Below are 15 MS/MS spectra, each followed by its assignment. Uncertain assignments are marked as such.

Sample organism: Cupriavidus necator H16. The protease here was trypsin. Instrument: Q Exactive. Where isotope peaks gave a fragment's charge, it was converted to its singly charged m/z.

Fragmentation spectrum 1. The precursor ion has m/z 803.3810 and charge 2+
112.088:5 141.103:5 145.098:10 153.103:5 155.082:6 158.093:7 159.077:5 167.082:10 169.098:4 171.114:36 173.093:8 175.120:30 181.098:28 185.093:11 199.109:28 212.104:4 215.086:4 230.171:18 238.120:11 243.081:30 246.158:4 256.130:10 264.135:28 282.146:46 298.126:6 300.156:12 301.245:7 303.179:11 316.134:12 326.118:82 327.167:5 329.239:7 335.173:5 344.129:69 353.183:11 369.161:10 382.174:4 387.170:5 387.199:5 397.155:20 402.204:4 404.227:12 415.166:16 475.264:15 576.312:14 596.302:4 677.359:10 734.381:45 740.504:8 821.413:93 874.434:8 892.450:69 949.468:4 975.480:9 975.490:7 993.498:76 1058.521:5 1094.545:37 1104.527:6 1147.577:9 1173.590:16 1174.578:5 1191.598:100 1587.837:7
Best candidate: no reliable match

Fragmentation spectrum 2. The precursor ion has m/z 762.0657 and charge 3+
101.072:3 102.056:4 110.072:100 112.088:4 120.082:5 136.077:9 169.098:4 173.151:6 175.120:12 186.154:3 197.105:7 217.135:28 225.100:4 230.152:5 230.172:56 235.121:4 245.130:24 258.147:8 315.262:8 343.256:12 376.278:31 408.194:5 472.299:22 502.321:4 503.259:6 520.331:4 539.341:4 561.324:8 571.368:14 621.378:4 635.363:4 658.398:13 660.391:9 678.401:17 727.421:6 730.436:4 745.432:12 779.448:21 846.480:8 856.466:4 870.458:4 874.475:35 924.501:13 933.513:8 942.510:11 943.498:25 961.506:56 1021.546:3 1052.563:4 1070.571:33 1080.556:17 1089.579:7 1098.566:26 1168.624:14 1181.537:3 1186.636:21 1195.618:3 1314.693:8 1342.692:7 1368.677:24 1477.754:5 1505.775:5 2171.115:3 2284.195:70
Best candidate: no confident match

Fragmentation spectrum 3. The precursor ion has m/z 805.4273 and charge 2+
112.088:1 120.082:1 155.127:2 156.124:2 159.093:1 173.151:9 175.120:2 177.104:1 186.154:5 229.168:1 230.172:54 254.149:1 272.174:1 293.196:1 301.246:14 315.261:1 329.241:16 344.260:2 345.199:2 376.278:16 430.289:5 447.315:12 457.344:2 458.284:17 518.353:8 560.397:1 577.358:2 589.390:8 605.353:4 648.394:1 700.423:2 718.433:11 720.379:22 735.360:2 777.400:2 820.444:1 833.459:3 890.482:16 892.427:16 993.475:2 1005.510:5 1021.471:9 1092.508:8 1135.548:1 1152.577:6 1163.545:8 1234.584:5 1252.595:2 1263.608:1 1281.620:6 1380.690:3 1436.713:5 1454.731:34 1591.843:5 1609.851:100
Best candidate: unassigned

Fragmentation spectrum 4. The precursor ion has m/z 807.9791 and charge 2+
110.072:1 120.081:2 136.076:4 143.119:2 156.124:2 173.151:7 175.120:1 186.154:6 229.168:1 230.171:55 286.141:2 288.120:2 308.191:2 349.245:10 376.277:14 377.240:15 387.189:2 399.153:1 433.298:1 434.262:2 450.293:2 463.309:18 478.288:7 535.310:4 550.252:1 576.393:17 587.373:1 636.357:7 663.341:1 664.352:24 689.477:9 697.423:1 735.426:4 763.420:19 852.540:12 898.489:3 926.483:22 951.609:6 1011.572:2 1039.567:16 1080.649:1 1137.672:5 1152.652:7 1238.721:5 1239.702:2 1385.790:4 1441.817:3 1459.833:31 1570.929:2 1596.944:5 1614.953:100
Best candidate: [+229.1629]-FGETVTIVYK[+229.1629]
Estimated confidence: 25%
Close rivals: [+229.1629]-GFETVTIVYK[+229.1629] (prob. 20%); [+229.1629]-GFTEVTIVYK[+229.1629] (prob. 10%); another sequence or form (prob. 45%)
The order of two neighbouring residues is in doubt.
What each peak is, assuming the first:
* 120.081 = immonium F
* 136.076 = immonium Y
* 230.171 = tag ion
* 288.120 = internal-GET
* 349.245 = a1
* 376.277 = y1
* 377.240 = b1
* 387.189 = internal-GETV
* 434.262 = b2
* 535.310 = a3
* 636.357 = a4
* 664.352 = b4
* 735.426 = a5
* 763.420 = b5
* 852.540 = y5
* 951.609 = y6
* 1238.721 = y9
* 1614.953 = prec

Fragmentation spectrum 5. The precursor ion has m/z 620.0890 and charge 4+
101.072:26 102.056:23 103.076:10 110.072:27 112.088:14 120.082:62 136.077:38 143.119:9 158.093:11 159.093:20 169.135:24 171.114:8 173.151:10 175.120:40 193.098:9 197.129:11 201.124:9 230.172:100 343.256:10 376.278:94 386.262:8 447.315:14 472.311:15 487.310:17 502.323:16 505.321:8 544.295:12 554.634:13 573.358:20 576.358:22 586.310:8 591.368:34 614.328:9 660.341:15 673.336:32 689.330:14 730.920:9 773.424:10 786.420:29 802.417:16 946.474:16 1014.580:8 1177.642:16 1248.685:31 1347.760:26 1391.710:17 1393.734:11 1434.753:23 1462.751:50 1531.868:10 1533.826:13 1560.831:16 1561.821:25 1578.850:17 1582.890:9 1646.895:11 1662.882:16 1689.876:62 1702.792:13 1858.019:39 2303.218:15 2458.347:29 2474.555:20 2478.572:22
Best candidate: unassigned

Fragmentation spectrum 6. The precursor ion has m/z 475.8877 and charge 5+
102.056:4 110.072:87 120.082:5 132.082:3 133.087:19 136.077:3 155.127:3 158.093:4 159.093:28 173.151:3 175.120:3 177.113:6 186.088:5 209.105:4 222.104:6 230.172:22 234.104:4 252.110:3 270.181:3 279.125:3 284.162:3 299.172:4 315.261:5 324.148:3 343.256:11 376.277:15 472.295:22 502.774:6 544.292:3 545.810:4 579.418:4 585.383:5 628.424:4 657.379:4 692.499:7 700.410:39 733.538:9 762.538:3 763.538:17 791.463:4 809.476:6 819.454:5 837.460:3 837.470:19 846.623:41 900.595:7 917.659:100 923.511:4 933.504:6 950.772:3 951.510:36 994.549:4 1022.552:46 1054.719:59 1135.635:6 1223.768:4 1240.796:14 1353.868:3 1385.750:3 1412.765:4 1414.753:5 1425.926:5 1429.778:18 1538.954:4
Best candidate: no reliable match

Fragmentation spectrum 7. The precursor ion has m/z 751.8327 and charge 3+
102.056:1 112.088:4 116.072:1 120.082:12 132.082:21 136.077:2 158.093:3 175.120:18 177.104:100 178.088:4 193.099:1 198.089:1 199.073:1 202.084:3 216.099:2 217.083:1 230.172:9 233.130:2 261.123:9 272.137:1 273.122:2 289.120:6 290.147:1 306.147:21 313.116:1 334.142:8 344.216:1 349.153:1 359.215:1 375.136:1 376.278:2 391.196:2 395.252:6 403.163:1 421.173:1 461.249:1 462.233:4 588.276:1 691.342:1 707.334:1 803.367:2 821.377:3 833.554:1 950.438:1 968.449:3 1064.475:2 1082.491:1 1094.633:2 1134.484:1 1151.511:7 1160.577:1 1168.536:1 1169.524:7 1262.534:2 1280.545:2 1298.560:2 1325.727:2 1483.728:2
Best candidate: not identified

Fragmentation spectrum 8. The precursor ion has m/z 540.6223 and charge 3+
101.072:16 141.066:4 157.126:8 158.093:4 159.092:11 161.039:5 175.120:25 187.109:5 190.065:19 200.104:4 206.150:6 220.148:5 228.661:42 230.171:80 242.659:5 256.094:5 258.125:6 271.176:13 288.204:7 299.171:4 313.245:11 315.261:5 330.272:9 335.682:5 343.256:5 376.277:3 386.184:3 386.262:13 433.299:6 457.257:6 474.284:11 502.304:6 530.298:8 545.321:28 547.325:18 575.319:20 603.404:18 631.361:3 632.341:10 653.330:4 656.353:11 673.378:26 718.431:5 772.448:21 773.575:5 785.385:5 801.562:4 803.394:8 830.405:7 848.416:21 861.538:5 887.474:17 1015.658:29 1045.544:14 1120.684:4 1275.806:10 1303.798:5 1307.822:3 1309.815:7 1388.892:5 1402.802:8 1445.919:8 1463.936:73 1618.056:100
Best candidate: no reliable match

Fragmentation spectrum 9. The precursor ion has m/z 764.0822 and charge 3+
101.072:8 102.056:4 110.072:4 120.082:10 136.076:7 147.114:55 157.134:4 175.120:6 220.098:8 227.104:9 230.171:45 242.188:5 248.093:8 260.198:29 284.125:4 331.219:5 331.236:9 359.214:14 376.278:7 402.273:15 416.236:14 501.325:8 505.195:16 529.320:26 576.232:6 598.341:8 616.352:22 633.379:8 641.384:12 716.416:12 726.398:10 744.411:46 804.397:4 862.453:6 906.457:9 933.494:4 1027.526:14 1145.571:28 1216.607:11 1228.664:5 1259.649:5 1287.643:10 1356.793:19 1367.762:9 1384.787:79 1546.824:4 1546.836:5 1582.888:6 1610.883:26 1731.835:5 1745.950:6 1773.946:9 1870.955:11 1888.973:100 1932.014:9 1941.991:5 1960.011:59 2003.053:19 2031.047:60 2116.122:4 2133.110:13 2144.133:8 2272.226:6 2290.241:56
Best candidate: unidentified

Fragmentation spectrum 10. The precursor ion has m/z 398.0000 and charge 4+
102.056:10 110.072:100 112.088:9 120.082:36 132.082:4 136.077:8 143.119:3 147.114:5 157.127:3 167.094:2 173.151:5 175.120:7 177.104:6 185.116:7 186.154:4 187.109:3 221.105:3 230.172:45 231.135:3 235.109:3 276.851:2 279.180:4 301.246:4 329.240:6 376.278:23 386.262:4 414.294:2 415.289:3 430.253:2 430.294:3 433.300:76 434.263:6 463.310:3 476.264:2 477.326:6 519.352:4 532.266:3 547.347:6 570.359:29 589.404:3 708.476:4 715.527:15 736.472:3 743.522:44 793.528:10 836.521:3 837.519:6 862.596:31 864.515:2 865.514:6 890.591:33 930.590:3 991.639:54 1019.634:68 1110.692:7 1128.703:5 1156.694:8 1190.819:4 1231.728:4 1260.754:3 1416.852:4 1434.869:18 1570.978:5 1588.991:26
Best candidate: [+229.1629]-VGK[+229.1629]FEHGK[+229.1629]
Estimated confidence: 98%
Close rivals: none in contention
PTMs: a TMT 6/10/11-plex tag on the N-terminus, a TMT 6/10/11-plex tag on K3 and a TMT 6/10/11-plex tag on K8; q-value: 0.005; Taxon: Cupriavidus necator; Stretches of unproven order: none
What each peak is:
* 102.056 = immonium E
* 110.072 = immonium H
* 120.082 = immonium F
* 230.172 = tag ion
* 301.246 = a1
* 329.240 = b1
* 376.278 = y1
* 386.262 = b2
* 415.289 = y2-H2O
* 433.300 = y2
* 570.359 = y3
* 715.527 = a3
* 743.522 = b3
* 862.596 = a4
* 890.591 = b4
* 991.639 = a5
* 1019.634 = b5
* 1128.703 = a6
* 1156.694 = b6
* 1260.754 = y7
* 1588.991 = prec

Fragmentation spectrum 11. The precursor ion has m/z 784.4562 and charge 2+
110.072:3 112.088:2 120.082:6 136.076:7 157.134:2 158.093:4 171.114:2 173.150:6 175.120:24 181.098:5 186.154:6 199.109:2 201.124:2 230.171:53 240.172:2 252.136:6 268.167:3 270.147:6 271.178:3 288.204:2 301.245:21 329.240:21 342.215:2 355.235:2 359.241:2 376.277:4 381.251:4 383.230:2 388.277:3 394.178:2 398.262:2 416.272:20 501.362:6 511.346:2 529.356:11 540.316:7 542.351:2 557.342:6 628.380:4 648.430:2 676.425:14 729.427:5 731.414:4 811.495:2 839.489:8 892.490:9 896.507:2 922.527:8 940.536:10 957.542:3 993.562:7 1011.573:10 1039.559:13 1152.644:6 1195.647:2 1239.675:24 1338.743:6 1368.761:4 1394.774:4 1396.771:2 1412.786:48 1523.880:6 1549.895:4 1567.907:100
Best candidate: [+229.1629]-VSIFYTAPTAIR
Estimated confidence: 99%
Close rivals: none in contention
PTMs: a TMT 6/10/11-plex tag on the N-terminus; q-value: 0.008; Stretches of unproven order: P8-T9
What each peak is:
* 112.088 = immonium R-NH3
* 120.082 = immonium F
* 136.076 = immonium Y
* 158.093 = y1-NH3
* 171.114 = internal-PT-CO
* 175.120 = y1
* 181.098 = internal-PT-H2O
* 199.109 = internal-PT
* 201.124 = internal-SI
* 230.171 = tag ion
* 252.136 = internal-TAP-H2O
* 270.147 = internal-TAP
* 271.178 = y2-NH3
* 288.204 = y2
* 301.245 = a1
* 329.240 = b1
* 342.215 = y3-NH3
* 359.241 = y3
* 383.230 = internal-PTAI
* 388.277 = a2
* 398.262 = b2-H2O
* 416.272 = b2
* 501.362 = a3
* 511.346 = b3-H2O
* 529.356 = b3
* 540.316 = y5-NH3
* 557.342 = y5
* 628.380 = y6
* 648.430 = a4
* 676.425 = b4
* 729.427 = y7
* 811.495 = a5
* 839.489 = b5
* 892.490 = y8
* 922.527 = b6-H2O
* 940.536 = b6
* 993.562 = b7-H2O
* 1011.573 = b7
* 1039.559 = y9
* 1152.644 = y10
* 1239.675 = y11
* 1567.907 = prec

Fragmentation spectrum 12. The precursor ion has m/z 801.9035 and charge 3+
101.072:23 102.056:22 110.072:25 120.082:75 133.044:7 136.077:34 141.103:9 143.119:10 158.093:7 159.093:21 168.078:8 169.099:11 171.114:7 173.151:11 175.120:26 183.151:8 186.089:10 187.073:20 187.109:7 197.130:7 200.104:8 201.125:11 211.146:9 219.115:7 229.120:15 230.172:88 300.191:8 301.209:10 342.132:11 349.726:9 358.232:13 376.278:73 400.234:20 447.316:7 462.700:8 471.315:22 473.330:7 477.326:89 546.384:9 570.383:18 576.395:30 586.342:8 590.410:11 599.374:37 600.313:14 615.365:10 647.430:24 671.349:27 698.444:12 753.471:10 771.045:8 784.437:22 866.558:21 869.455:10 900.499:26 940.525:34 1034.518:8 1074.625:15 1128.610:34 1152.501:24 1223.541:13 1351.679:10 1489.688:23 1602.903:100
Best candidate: no peptide assigned

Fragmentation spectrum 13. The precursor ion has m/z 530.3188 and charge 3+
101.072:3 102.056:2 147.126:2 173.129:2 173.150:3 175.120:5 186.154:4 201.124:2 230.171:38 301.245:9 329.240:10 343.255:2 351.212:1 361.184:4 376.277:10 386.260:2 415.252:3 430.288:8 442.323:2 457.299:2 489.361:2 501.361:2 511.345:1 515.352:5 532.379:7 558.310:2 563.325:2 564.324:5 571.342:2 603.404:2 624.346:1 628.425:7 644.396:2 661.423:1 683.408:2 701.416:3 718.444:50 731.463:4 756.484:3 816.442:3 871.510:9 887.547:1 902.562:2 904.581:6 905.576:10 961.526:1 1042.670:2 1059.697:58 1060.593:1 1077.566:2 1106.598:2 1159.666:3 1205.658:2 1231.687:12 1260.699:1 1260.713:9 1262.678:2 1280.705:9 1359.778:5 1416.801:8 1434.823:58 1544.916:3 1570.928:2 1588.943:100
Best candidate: [+229.1629]-VTVVQDGERK[+229.1629]
Estimated confidence: 99%
Close rivals: none in contention
PTMs: a TMT 6/10/11-plex tag on the N-terminus and a TMT 6/10/11-plex tag on K10; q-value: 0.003; Taxon: Cupriavidus necator; Stretches of unproven order: none
What each peak is:
* 101.072 = immonium Q
* 102.056 = immonium E
* 230.171 = tag ion
* 301.245 = a1
* 329.240 = b1
* 351.212 = y4-NH3(2+)
* 376.277 = y1
* 430.288 = b2
* 501.361 = a3
* 511.345 = b3-H2O
* 515.352 = y2-NH3
* 532.379 = y2
* 628.425 = b4
* 644.396 = y3-NH3
* 661.423 = y3
* 701.416 = y4-NH3
* 718.444 = y4
* 756.484 = b5
* 816.442 = y5-NH3
* 871.510 = b6
* 961.526 = y6
* 1060.593 = y7
* 1159.666 = y8
* 1260.713 = y9
* 1588.943 = prec

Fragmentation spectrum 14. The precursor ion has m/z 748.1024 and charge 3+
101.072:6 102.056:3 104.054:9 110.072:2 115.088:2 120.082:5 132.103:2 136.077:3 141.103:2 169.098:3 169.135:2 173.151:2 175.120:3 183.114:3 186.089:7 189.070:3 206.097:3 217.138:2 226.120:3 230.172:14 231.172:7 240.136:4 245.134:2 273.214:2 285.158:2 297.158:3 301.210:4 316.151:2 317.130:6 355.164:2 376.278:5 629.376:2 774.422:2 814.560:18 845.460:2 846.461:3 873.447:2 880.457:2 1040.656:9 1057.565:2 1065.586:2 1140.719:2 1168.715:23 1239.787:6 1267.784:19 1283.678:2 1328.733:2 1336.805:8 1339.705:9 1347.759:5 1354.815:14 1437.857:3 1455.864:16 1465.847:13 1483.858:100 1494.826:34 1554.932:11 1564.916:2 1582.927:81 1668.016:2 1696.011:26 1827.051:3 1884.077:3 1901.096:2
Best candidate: unidentified

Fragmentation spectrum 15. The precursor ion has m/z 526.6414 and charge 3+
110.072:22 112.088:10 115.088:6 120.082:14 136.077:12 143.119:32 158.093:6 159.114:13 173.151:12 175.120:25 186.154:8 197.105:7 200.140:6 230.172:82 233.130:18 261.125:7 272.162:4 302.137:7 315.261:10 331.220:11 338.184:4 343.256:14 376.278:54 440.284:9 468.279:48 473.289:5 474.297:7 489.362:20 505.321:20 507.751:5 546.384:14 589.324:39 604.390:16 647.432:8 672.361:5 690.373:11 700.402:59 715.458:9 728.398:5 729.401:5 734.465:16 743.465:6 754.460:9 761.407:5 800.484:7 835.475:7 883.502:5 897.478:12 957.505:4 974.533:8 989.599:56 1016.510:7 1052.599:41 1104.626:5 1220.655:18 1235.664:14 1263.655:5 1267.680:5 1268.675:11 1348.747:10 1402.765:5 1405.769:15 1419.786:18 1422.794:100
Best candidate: [+229.1629]-IMDTAGRVEK[+229.1629]
Estimated confidence: 98%
Close rivals: none in contention
PTMs: a TMT 6/10/11-plex tag on the N-terminus and a TMT 6/10/11-plex tag on K10; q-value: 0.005; Taxon: Cupriavidus necator; Stretches of unproven order: G6-R7
What each peak is:
* 112.088 = immonium R-NH3
* 230.172 = tag ion
* 315.261 = a1
* 343.256 = b1
* 376.278 = y1
* 474.297 = b2
* 505.321 = y2
* 589.324 = b3
* 604.390 = y3
* 672.361 = b4-H2O
* 690.373 = b4
* 743.465 = y4-NH3
* 761.407 = b5
* 800.484 = y5-NH3
* 957.505 = b7-NH3
* 974.533 = b7
* 989.599 = y7
* 1104.626 = y8
* 1235.664 = y9